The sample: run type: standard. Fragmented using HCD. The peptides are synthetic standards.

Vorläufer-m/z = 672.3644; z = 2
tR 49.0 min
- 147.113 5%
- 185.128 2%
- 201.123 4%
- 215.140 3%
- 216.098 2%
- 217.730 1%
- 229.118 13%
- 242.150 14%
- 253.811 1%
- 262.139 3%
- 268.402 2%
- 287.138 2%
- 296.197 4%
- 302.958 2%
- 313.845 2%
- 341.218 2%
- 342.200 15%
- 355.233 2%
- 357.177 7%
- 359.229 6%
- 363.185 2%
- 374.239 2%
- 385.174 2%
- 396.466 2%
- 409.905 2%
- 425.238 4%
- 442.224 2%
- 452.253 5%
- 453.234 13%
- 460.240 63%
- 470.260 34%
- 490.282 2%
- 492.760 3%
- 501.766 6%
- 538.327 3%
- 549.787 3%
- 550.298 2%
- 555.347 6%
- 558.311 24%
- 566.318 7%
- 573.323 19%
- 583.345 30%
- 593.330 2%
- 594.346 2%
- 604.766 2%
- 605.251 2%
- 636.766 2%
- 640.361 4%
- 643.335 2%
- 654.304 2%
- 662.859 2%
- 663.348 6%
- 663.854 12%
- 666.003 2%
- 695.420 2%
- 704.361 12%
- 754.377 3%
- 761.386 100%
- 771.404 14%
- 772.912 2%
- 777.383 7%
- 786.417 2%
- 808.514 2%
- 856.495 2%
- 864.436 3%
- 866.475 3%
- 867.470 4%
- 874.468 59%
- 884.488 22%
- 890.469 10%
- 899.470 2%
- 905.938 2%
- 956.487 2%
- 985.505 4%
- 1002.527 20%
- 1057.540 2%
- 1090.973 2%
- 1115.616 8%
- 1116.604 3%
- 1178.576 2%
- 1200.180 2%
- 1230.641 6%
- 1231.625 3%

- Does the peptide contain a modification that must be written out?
  Nope.

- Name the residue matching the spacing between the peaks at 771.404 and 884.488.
  The residue mass of leucine or isoleucine (L/I) is 113.084, which matches the gap of 113.084.

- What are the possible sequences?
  {"LDLQLGMLPTDK": "confident, 99%"}

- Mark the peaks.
  147.113 (y1+), 201.123 (a2+), 229.118 (b2+), 242.150 (LQ internal), 262.139 (y2+), 342.200 (b3+), 355.233 (LQL internal), 357.177 (DLQ internal), 363.185 (y3+), 442.224 (y4-H2O+), 452.253 (b4-H2O+), 453.234 (b4-NH3+), 460.240 (y4+), 470.260 (b4+), 492.760 (y9-H2O++), 501.766 (y9++), 555.347 (a5+), 558.311 (y10++), 566.318 (b5-NH3+), 573.323 (y5+), 583.345 (b5+), 640.361 (b6+), 663.854 (parent-NH3++), 704.361 (y6+), 754.377 (b7-NH3+), 761.386 (y7+), 771.404 (b7+), 856.495 (a8+), 866.475 (b8-H2O+), 867.470 (b8-NH3+), 874.468 (y8+), 884.488 (b8+), 985.505 (y9-NH3+), 1002.527 (y9+), 1115.616 (y10+), 1230.641 (y11+)

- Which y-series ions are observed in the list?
  y1, y2, y3, y4, y5, y6, y7, y8, y9, y10 and y11.